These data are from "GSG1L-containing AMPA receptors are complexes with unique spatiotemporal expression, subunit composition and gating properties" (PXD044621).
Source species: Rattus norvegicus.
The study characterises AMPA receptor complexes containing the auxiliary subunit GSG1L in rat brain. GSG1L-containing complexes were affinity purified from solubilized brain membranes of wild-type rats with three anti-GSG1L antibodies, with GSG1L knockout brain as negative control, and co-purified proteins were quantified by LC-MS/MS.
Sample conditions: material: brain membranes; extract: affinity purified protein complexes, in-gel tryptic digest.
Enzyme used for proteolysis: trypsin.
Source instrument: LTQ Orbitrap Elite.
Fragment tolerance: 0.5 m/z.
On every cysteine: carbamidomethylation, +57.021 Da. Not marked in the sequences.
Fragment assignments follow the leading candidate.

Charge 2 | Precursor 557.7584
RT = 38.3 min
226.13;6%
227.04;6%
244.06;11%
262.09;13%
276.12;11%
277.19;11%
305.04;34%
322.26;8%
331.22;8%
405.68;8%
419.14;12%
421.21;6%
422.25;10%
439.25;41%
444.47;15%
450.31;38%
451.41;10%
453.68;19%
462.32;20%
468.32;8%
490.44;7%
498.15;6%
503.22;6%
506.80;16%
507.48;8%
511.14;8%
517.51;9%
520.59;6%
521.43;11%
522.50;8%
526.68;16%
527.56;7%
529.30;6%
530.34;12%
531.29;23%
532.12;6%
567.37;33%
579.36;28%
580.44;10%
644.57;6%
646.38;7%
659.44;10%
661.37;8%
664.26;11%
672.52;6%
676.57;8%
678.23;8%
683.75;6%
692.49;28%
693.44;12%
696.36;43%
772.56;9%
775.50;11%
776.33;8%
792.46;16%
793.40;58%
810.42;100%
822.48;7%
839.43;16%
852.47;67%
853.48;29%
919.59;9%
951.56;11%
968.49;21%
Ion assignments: y2 +EK = 276.12, y3 +Y = 439.25, y4 +Q = 567.37, y5 +E = 696.36, y6 +N = 810.42, y6 2+ = 405.68, y7 2+ +I = 462.32, b2 +(fo)-YI = 305.04, b3 +N = 419.14, b6 +EQY = 839.43, b7 +E = 968.49, y3-H2O = 421.21, y3-NH3 = 422.25, y5-H2O = 678.23, y6-H2O = 792.46, b4-H2O = 530.34, b4-NH3 = 531.29, b6-NH3 = 822.48, b4-NH3 13C = 532.12
ID: (fo)-YINEQYEK - 0.80